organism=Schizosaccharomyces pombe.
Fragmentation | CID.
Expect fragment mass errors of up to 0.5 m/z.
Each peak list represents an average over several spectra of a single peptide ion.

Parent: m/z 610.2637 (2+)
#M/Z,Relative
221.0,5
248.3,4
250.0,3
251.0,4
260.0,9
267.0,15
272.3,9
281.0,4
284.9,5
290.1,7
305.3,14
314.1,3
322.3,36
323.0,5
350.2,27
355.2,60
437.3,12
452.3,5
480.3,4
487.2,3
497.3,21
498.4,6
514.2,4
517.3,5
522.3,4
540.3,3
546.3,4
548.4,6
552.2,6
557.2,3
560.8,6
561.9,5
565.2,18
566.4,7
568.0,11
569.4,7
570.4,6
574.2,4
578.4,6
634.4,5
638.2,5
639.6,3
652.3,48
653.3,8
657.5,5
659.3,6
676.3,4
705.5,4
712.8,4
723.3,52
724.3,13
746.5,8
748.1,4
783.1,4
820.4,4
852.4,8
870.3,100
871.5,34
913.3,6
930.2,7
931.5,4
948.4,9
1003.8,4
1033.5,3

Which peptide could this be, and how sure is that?
WYFASQM(ox)DR, 99%

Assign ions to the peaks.
272.3: y2-H2O; 290.1: y2; 322.3: a2; 350.2: b2; 437.3: y3; 497.3: b3; 498.4: b3 isotope; 565.2: y4; 568.0: b4; 652.3: y5; 653.3: y5 isotope; 723.3: y6; 724.3: y6 isotope; 852.4: y7-H2O; 870.3: y7; 913.3: b7-NH3; 1033.5: y8

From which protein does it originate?
1,3-beta-glucan synthase component bgs4 (bgs4, O74475), residues 269 to 277.

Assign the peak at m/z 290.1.
m/z 290.1 is due to y2, that is, the last 2 residues (DR), charge 1+.

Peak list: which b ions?
b2, b3 and b4.

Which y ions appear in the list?
y2, y3, y4, y5, y6, y7 and y8.